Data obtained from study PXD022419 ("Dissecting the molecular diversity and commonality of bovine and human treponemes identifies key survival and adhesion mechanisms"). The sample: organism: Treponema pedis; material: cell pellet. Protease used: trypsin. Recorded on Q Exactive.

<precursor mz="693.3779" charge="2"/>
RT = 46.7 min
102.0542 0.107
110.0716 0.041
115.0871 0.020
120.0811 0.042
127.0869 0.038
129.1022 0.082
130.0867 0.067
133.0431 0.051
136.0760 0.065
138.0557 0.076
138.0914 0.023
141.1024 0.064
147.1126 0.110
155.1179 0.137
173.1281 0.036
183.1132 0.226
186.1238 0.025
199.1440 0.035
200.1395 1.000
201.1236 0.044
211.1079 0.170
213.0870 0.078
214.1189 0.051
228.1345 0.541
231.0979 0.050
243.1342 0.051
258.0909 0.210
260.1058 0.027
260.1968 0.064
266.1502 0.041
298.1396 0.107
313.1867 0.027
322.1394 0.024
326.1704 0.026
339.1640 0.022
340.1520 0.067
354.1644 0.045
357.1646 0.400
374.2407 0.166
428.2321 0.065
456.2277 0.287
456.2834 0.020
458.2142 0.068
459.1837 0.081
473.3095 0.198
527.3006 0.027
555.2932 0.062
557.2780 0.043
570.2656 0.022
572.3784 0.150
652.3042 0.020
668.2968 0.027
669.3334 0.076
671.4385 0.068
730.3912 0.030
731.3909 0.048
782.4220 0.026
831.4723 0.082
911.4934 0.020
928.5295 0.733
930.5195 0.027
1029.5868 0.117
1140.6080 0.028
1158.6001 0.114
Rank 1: NLETPC[Carbamidomethyl]VVVNLK - near certain, 99%
Mods: carbamidomethylation on C6
Chemical formula: C60H104N16O19S
Mass error: +2.0 ppm
Intensity explained: 69%
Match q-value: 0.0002
From protein: ornithine decarboxylase (TPE_1508, S6A023)
Protein positions: 21-32
Precursor neutral mass: 1384.741 Da
Peak labels: y_1 147.1126, y_2 260.1968, y_3 374.2407, y_4 473.3095, y_5 572.3784, y_6 671.4385, y_7 831.4723, y_8 928.5295, y_9 1029.5868, b_2 228.1345, y_1-H2O 129.1022, y_1-NH3 130.0867, y_4-NH3 456.2834, y_8-NH3 911.4934, y_10-H2O 1140.6080, b_2-NH3 211.1079, b_3-H2O 339.1640, b_3-NH3 340.1520, a_2 200.1395, int. VN-CO 186.1238, int. VV 199.1440, int. ET-H2O 213.0870, int. VN 214.1189, int. ET 231.0979, int. LE 243.1342, int. PC[Carbamidomethyl] 258.0909, int. C[Carbamidomethyl]V 260.1058, int. VVN 313.1867, int. PC[Carbamidomethyl]VV 456.2277, int. PC[Carbamidomethyl]VVV 555.2932, imm. E 102.0542, imm. C(cam) 133.0431